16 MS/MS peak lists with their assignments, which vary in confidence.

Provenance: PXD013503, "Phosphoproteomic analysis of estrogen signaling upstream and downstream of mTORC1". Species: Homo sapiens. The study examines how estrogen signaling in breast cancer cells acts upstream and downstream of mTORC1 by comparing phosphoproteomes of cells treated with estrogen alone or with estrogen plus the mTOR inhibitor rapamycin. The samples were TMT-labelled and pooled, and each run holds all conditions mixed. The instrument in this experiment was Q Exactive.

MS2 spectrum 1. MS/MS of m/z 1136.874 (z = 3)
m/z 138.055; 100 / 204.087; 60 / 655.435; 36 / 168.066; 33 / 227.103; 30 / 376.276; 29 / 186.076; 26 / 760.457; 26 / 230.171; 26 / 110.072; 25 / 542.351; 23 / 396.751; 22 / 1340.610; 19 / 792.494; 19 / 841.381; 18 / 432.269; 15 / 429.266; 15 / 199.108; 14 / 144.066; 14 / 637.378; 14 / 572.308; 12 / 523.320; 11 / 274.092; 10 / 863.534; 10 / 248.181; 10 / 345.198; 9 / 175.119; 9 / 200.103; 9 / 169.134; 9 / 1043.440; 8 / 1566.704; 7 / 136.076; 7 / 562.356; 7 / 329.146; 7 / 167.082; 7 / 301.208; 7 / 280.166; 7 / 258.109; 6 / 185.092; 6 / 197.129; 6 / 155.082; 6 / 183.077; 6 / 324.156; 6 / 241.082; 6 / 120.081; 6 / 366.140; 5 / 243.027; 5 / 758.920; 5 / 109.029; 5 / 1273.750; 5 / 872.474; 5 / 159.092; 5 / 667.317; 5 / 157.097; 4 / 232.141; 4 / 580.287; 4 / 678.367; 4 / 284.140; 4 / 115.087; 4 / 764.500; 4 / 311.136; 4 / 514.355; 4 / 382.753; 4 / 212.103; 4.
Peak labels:
y1+: 175.119
y2+: 232.141
y6+: 580.287
y7+: 667.317
y9+: 841.381
y11+: 1043.440
y14+: 1340.610
y16+: 1566.704
b1+: 301.208
b2+: 429.266
b3+: 542.351
b4+: 655.435
b5+: 792.494
b5++: 396.751
b6+: 863.534
b6++: 432.269
b8++: 572.308
b8-H3PO4++: 523.320
b10-H3PO4+: 1273.750
b10-H3PO4++: 637.378
b13-H3PO4++: 758.920
a3+: 514.355
a5+: 764.500
GGP internal: 212.103
PEP internal: 324.156
Imm-H: 110.072
Imm-F: 120.081
whole tag: 230.171
Proposed peptides:
- [TMT6plex]-AQLLHALS[Phospho]LDEGGPEPEPSLSDSSSGGSFGR picked at isotope +2	0.99
Modified residues: a TMT 6/10/11-plex tag on the N-terminus and phosphorylation on S8

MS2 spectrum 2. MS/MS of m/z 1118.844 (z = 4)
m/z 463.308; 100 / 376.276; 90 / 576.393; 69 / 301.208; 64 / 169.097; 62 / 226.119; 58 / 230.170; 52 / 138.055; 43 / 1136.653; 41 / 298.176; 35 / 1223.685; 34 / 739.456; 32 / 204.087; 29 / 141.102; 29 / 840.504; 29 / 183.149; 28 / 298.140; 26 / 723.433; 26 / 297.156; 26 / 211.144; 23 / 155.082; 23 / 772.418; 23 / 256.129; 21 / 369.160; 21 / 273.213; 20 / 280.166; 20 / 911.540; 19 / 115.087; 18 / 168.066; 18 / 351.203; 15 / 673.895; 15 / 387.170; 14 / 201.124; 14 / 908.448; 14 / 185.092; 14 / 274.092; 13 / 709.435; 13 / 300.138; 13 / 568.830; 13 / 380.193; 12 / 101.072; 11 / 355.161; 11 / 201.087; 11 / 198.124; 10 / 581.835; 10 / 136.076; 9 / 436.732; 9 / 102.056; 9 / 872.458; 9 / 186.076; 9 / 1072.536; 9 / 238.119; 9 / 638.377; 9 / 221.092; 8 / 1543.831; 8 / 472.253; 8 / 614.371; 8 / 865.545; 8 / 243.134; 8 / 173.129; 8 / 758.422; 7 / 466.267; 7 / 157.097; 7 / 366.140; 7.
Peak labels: -
Proposed peptides: no reliable match

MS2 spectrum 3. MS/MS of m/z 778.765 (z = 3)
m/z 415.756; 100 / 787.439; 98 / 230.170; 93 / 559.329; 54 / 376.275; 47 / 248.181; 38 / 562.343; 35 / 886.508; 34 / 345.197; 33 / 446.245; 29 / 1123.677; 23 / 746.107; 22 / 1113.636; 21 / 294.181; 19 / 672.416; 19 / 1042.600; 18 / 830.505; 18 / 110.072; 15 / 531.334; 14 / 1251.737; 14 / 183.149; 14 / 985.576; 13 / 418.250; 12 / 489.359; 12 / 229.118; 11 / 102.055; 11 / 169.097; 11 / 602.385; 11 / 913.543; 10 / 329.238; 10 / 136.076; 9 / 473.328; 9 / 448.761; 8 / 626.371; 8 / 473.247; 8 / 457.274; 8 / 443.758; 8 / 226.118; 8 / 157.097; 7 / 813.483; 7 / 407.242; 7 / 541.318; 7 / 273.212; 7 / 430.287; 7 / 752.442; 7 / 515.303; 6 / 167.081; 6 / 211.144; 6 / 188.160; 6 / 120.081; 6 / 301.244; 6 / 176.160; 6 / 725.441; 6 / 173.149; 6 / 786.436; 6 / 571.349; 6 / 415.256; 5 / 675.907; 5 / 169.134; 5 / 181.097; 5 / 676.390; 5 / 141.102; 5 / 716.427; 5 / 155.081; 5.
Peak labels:
y1+: 376.275
y5+: 830.505
y5++: 415.756
b1+: 345.197
b2+: 446.245
b3+: 559.329
b4+: 672.416
b5+: 787.439
b6+: 886.508
b7+: 985.576
b8+: 1042.600
b9+: 1113.636
y3-NH3+: 602.385
y4-NH3+: 716.427
y5-NH3+: 813.483
y5-NH3++: 407.242
y6-H3PO4+: 913.543
y6-H3PO4++: 457.274
y8-H3PO4+: 1123.677
y8-H3PO4++: 562.343
y10-H3PO4+: 1251.737
y10-H3PO4++: 626.371
y11-H3PO4++: 675.907
y12-H3PO4++: 725.441
b3-H2O+: 541.318
a2+: 418.250
a3+: 531.334
prec-H3PO4+++: 746.107
AP-CO internal: 141.102
VG internal: 157.097
AP internal: 169.097
PL-CO internal: 183.149
PL internal: 211.144
GAP internal: 226.118
ID internal: 229.118
whole tag: 230.170
Proposed peptides:
- [TMT6plex]-DTIIDVVGAPLT[Phospho]PNSRK[TMT6plex]	0.99
Modified residues: a TMT 6/10/11-plex tag on the N-terminus, phosphorylation on T12 and a TMT 6/10/11-plex tag on K17

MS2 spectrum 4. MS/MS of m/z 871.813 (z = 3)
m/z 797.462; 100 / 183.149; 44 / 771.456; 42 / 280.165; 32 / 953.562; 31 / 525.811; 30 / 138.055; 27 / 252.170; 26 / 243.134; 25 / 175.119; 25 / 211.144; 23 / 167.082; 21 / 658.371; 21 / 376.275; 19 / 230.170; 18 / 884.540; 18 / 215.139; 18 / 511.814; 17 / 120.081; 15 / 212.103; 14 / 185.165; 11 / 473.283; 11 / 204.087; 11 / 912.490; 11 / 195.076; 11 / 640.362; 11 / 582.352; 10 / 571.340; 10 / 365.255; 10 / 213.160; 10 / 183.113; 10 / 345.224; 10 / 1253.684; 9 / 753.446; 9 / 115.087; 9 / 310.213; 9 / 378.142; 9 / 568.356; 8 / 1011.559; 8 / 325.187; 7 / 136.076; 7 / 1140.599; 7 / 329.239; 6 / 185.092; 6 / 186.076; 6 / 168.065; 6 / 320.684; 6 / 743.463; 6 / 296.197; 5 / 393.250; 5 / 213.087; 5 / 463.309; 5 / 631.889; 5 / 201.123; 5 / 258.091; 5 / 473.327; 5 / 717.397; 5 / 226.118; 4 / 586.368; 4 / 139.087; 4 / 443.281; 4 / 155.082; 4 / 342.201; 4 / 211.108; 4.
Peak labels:
y1+: 175.119
y3+: 345.224
y4+: 473.283
y5+: 586.368
y7+: 797.462
y8+: 912.490
y9+: 1011.559
y10+: 1140.599
y11+: 1253.684
b1+: 329.239
b2+: 443.281
b3+: 571.340
b4+: 658.371
b5+: 771.456
b6+: 884.540
b4-H2O+: 640.362
b5-H2O+: 753.446
b7-H3PO4+: 953.562
a5+: 743.463
PLV internal: 310.213
PNI internal: 325.187
VLE internal: 342.201
LS[Phospho]P internal: 378.142
whole tag: 230.170
Proposed peptides:
- [TMT6plex]-VNQSLLS[Phospho]PLVLEVDPNIQAVR	0.99
Modified residues: a TMT 6/10/11-plex tag on the N-terminus and phosphorylation on S7

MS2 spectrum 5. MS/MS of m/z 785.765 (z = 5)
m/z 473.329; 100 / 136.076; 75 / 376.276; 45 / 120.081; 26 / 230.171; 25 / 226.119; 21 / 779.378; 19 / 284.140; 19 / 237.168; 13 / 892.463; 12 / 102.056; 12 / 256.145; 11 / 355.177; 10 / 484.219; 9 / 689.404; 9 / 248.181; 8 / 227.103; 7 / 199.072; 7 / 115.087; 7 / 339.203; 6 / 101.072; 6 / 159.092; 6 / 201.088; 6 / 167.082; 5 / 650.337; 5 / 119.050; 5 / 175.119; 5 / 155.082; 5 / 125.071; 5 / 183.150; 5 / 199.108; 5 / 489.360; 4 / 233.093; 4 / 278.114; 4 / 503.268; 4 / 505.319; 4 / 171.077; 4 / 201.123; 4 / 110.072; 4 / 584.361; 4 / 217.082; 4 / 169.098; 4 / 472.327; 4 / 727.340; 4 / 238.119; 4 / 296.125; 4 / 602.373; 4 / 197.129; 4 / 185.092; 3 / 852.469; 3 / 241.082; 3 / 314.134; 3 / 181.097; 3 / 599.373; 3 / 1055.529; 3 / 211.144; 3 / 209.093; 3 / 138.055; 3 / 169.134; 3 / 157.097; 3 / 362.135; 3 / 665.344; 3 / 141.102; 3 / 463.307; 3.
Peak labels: -
Proposed peptides: unidentified

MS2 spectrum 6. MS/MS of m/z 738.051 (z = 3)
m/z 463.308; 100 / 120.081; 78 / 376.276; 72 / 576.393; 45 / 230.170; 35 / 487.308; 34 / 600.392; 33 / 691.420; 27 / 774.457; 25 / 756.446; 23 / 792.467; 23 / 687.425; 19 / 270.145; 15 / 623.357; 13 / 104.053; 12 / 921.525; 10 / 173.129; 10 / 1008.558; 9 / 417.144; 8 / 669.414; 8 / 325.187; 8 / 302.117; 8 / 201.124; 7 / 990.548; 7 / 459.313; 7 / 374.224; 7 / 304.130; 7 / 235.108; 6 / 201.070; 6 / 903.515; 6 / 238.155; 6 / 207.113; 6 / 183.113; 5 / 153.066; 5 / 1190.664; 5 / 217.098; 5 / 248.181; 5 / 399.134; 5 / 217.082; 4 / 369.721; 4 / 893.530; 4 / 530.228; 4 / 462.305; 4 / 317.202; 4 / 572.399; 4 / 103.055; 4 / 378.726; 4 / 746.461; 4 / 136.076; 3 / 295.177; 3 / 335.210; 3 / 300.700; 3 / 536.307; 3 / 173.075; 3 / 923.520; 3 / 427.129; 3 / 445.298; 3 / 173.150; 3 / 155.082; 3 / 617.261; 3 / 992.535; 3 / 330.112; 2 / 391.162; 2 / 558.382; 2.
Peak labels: -
Proposed peptides: no peptide assigned

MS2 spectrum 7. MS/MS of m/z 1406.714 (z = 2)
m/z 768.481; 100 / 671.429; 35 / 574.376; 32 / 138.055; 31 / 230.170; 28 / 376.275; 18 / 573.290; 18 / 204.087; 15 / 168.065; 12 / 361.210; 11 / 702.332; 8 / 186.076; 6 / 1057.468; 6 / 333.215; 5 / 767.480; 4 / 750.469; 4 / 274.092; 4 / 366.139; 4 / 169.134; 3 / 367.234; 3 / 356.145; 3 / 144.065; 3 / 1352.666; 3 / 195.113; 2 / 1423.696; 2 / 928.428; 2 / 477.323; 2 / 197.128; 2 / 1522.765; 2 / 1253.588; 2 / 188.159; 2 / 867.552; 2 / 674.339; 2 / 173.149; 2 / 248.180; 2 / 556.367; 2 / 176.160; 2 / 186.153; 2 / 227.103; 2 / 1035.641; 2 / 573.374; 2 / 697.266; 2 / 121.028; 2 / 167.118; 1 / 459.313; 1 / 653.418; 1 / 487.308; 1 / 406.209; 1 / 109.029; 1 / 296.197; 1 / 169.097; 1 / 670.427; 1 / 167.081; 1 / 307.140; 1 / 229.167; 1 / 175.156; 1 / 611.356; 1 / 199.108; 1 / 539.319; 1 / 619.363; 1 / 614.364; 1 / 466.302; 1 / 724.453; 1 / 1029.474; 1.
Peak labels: -
Proposed peptides: unidentified

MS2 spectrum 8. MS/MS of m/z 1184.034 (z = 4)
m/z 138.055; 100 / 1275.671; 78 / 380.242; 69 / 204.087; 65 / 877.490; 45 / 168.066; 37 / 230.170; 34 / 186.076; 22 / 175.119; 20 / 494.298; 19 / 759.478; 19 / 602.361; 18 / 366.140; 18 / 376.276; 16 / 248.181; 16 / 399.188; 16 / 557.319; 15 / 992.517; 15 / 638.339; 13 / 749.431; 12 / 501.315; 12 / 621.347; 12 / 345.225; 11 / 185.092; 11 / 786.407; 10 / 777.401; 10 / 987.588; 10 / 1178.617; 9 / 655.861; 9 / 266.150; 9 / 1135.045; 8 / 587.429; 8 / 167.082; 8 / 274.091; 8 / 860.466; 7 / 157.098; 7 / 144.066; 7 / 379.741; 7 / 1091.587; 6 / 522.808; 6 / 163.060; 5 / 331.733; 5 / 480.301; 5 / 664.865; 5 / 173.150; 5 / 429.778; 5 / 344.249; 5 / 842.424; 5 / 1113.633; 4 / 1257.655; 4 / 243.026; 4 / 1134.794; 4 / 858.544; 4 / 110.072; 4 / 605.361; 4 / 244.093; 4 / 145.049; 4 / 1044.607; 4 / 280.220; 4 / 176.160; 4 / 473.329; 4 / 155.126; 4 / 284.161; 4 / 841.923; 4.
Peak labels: -
Proposed peptides: unassigned

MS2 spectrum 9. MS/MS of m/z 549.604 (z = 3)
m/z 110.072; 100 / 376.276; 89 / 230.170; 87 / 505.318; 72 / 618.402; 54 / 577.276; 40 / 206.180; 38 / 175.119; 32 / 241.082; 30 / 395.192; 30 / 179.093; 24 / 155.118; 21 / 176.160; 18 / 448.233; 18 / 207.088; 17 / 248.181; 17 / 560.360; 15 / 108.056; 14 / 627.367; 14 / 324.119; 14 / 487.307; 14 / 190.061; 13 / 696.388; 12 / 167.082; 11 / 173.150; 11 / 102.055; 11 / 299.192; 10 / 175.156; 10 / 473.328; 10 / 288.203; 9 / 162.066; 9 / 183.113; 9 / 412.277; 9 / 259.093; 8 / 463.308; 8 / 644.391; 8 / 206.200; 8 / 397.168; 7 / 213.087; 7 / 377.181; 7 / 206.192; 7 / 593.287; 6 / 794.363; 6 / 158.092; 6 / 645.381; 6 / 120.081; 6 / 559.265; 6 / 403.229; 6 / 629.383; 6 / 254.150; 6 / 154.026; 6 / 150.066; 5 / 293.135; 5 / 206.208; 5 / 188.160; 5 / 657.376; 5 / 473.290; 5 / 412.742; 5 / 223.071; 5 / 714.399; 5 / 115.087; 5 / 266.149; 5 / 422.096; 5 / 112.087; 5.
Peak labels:
y1+: 376.276
y2+: 505.318
y3+: 618.402
b1+: 397.168
y2-H2O+: 487.307
y5-H3PO4++: 412.742
b2-H3PO4+: 412.277
b3-H2O+: 593.287
b4-H3PO4+: 627.367
b5-H3PO4+: 794.363
Imm-E: 102.055
Imm-H: 110.072
whole tag: 230.170
Proposed peptides:
- [TMT6plex]-S[Phospho]LTNS[Phospho]HLEK[TMT6plex]	0.95
Modified residues: a TMT 6/10/11-plex tag on the N-terminus, phosphorylation on S1, phosphorylation on S5 and a TMT 6/10/11-plex tag on K9

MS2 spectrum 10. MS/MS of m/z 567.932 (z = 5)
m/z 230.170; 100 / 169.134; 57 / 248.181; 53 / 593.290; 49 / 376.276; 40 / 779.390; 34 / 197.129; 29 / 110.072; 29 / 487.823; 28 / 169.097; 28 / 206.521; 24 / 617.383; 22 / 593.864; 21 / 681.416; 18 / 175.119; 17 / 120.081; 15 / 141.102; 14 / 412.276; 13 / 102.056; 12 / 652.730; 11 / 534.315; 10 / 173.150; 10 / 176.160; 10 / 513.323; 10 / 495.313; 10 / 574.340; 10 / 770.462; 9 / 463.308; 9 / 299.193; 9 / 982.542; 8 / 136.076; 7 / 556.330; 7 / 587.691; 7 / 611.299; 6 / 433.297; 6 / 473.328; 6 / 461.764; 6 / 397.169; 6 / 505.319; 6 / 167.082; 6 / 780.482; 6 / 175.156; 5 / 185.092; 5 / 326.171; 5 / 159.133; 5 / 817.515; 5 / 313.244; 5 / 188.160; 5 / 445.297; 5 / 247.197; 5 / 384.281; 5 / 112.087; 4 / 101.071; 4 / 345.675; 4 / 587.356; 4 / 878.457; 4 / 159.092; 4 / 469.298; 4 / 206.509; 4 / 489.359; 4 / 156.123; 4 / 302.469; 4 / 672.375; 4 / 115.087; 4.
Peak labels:
y1+: 376.276
y2+: 433.297
y4+: 617.383
y5++: 487.823
y7++: 593.864
y10+++: 587.356
y12+++: 652.730
b1+: 397.169
b3+: 611.299
b5+: 779.390
b6+: 878.457
b2-H3PO4+: 412.276
b3-H3PO4+: 513.323
b3-H2O+: 593.290
b5-H3PO4+: 681.416
b6-H3PO4+: 780.482
PVE internal: 326.171
ESK[TMT6plex]-H2O internal: 556.330
ESK[TMT6plex] internal: 574.340
PVESK[TMT6plex] internal: 770.462
Imm-E: 102.056
whole tag: 230.170
y10+++ isotope: 587.691
Proposed peptides:
- [TMT6plex]-S[Phospho]LTPAVPVESK[TMT6plex]PDK[TMT6plex]PSGK[TMT6plex] picked at isotope +2	0.98
Modified residues: a TMT 6/10/11-plex tag on the N-terminus, phosphorylation on S1, a TMT 6/10/11-plex tag on K11, a TMT 6/10/11-plex tag on K14 and a TMT 6/10/11-plex tag on K18

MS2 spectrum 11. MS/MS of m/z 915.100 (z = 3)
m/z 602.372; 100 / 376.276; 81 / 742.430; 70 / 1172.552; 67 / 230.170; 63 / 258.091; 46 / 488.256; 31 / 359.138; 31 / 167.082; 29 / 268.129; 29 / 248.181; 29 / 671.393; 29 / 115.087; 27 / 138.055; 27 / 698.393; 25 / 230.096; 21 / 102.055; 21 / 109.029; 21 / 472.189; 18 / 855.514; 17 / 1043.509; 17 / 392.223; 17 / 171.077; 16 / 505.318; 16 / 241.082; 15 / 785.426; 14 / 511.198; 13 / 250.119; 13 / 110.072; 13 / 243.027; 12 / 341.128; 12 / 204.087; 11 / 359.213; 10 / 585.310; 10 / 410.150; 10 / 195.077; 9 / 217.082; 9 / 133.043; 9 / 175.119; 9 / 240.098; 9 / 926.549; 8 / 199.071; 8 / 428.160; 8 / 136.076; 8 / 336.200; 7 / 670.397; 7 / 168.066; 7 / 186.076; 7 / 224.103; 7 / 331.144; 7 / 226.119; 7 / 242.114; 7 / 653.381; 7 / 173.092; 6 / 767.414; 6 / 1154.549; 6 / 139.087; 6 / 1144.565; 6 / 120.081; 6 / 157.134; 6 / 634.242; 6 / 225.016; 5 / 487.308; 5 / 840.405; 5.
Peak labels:
y1+: 376.276
y2+: 505.318
y3+: 602.372
y5+: 840.405
b1+: 359.213
b2+: 488.256
b3+: 585.310
b4+: 698.393
b5+: 785.426
b7+: 1043.509
b8+: 1172.552
y2-H2O+: 487.308
y4-H3PO4+: 671.393
y4-H3PO4++: 336.200
y5-H3PO4+: 742.430
y6-H3PO4+: 855.514
y7-H3PO4+: 926.549
b5-H2O+: 767.414
b8-H2O+: 1154.549
a4+: 670.397
a8+: 1144.565
TA internal: 173.092
SE-H2O internal: 199.071
SE internal: 217.082
PC[Carbamidomethyl]-CO internal: 230.096
PC[Carbamidomethyl] internal: 258.091
PC[Carbamidomethyl]T-H2O internal: 341.128
PC[Carbamidomethyl]T internal: 359.138
Imm-E: 102.055
Imm-C(cam): 133.043
whole tag: 230.170
Proposed peptides:
- [TMT6plex]-EEPLSEEEPC[Carbamidomethyl]TSTAIAS[Phospho]PEK[TMT6plex] picked at isotope +1	0.99
Modified residues: a TMT 6/10/11-plex tag on the N-terminus, carbamidomethylation on C10, phosphorylation on S17 and a TMT 6/10/11-plex tag on K20

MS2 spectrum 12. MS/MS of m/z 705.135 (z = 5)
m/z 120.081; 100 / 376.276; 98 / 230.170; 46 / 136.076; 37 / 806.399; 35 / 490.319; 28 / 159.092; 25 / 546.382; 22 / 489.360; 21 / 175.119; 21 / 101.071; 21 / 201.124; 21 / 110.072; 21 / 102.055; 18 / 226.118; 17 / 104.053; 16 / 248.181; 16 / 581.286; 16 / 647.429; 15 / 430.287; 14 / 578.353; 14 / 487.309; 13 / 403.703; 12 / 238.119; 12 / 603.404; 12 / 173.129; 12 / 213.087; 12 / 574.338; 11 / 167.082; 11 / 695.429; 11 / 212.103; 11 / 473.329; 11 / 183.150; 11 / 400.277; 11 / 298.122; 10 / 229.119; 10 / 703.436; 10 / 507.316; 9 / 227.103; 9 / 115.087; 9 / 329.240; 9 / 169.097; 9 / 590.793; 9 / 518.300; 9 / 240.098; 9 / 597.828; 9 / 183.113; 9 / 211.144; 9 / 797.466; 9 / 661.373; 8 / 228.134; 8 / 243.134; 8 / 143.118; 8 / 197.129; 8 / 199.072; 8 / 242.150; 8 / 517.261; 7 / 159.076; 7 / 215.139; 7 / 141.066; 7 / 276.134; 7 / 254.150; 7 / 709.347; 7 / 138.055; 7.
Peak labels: -
Proposed peptides: no reliable match

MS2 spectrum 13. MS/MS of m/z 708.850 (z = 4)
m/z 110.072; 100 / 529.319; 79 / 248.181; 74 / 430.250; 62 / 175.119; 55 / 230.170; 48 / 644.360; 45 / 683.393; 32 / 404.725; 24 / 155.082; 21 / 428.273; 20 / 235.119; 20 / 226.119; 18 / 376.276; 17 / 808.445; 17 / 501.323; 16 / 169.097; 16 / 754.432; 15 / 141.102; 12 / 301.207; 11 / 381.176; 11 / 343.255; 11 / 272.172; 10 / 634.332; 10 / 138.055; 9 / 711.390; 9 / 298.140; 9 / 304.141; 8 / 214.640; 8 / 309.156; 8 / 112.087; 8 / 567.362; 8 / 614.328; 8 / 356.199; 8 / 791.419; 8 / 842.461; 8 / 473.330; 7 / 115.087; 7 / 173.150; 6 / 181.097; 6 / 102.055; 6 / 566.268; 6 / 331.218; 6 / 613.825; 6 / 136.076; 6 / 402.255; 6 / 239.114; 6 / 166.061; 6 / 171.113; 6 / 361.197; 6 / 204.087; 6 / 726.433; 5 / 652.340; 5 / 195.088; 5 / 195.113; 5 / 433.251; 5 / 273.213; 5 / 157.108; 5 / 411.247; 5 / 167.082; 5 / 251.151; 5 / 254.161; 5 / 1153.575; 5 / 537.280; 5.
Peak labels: -
Proposed peptides: no reliable match

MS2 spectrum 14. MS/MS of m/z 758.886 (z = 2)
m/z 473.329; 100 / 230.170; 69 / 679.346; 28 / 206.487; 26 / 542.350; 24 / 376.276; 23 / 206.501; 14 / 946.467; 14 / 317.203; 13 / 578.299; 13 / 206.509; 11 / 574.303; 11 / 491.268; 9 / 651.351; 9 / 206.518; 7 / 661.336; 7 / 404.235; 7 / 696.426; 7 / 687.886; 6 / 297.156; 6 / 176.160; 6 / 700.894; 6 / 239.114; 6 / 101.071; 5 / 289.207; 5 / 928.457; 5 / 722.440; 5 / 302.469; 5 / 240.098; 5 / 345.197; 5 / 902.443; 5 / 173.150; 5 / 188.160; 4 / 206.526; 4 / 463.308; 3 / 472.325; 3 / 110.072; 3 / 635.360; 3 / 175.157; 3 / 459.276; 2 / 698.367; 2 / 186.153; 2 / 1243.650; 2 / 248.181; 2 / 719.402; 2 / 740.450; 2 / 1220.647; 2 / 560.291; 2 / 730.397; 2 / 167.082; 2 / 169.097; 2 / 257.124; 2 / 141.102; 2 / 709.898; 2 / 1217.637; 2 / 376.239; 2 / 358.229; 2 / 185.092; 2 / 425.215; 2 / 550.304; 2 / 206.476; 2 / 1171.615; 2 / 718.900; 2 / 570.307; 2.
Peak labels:
y1+: 376.276
y2+: 473.329
b1+: 317.203
b2+: 404.235
b3+: 491.268
b4+: 578.299
b5+: 679.346
y3-H3PO4+: 542.350
y5-H3PO4+: 740.450
b4-H2O+: 560.291
b5-H2O+: 661.336
b8-H3PO4+: 946.467
a1+: 289.207
a2+: 376.239
a4+: 550.304
a5+: 651.351
prec-H3PO4++: 709.898
whole tag: 230.170
Proposed peptides:
- [TMT6plex]-SSSSTPTS[Phospho]PK[TMT6plex]	0.98
Modified residues: a TMT 6/10/11-plex tag on the N-terminus, phosphorylation on S8 and a TMT 6/10/11-plex tag on K10

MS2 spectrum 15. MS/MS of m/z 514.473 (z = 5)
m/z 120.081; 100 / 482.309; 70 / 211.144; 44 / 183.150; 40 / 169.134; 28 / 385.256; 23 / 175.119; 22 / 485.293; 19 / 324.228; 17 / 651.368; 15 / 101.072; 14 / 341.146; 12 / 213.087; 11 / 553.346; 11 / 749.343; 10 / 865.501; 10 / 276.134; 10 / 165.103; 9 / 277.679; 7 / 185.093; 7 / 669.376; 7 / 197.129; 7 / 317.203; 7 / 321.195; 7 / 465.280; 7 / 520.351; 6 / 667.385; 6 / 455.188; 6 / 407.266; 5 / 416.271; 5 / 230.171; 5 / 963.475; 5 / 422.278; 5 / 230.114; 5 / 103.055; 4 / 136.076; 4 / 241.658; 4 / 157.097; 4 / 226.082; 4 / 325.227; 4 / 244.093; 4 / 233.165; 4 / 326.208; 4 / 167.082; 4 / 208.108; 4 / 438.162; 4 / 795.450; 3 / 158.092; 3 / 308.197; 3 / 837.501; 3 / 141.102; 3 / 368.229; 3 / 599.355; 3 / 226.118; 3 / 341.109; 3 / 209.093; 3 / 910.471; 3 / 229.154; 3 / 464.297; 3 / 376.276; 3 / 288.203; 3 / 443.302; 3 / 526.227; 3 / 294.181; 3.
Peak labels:
y1+: 175.119
y2+: 288.203
y3+: 385.256
y4+: 482.309
y4++: 241.658
y5+: 553.346
y6+: 667.385
y7+: 795.450
y8+: 910.471
b1+: 317.203
b2+: 416.271
b7+: 963.475
y1-NH3+: 158.092
y3-NH3+: 368.229
y4-H2O+: 464.297
y4-NH3+: 465.280
b3-H3PO4+: 485.293
b5-H3PO4+: 669.376
b5-H2O+: 749.343
b7-H3PO4+: 865.501
PS-CO internal: 157.097
PS-H2O internal: 167.082
PV-CO internal: 169.134
PL-CO internal: 183.150
PS internal: 185.093
PV internal: 197.129
PL internal: 211.144
PD internal: 213.087
QP internal: 226.118
DQ internal: 244.093
FQ internal: 276.134
PVP internal: 294.181
PPI internal: 308.197
PLL internal: 324.228
QPD internal: 341.146
PVPL internal: 407.266
PDQN internal: 455.188
PVPLL internal: 520.351
PDQNA internal: 526.227
PLLFQ internal: 599.355
Imm-Q: 101.072
Imm-F: 120.081
whole tag: 230.171
PLL internal isotope: 325.227
Proposed peptides:
- [TMT6plex]-SVS[Phospho]PSPVPLLFQPDQNAPPIR	0.90
- [TMT6plex]-SVSPS[Phospho]PVPLLFQPDQNAPPIR	0.10
Too few site-determining ions to place the modification firmly.
Modified residues: a TMT 6/10/11-plex tag on the N-terminus and phosphorylation on S3

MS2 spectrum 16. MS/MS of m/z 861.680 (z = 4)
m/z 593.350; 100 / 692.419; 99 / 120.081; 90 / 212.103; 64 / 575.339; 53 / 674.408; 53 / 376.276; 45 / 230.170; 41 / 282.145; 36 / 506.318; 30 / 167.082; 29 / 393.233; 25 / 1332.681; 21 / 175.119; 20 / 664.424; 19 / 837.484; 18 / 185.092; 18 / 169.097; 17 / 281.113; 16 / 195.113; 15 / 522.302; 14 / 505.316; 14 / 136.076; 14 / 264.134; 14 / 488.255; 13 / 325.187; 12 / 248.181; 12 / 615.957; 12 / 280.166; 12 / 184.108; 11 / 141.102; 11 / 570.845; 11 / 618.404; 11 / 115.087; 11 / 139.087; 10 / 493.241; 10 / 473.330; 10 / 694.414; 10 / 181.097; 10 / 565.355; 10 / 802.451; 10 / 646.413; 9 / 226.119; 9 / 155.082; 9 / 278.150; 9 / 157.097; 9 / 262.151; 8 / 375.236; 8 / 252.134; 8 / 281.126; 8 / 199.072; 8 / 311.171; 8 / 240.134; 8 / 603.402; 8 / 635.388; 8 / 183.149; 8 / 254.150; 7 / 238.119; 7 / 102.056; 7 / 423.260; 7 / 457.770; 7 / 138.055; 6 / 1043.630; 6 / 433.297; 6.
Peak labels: -
Proposed peptides: no reliable match